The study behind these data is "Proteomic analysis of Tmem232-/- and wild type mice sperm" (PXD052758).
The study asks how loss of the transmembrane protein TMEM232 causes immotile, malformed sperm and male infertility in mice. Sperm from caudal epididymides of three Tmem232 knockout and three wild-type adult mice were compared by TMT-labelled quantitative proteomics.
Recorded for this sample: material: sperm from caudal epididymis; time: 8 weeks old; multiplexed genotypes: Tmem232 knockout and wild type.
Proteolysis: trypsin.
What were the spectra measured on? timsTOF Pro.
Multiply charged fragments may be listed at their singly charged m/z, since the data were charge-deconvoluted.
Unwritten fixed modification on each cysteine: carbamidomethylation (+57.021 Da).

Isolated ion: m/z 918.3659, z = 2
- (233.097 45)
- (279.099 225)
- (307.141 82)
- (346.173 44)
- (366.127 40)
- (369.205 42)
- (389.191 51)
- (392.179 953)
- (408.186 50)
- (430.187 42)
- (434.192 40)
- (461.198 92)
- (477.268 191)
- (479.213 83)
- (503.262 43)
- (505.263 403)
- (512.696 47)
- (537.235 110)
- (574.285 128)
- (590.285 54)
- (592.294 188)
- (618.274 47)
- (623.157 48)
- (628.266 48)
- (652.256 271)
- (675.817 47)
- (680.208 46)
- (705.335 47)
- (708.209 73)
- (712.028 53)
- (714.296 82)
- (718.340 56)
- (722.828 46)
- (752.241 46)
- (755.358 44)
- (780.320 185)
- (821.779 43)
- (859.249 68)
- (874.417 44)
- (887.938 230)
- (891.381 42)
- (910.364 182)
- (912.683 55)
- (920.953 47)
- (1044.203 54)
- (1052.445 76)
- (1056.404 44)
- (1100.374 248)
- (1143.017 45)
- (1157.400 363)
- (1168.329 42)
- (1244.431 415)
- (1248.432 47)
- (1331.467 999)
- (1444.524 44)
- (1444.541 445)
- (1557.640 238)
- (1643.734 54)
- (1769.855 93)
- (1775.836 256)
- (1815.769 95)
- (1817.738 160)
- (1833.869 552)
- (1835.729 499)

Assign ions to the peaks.
b2 (279.099), y2 (307.141), b3 (392.179), y3 (408.186), a4 (477.268), b4 (505.263), y4 (537.235), b5-18 (574.285), b5 (592.294), y5 (652.256), b7-18 (718.340), y6 (780.320), b9 (1056.404), y8 (1100.374), y9 (1157.400), y10 (1244.431), y11 (1331.467), y12 (1444.541), y13 (1557.640)

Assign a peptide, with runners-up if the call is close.
YDLISSGCCQDETCK
Posterior probability: 0.99

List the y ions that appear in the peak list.
y2, y3, y4, y5, y6, y8, y9, y10, y11, y12 and y13.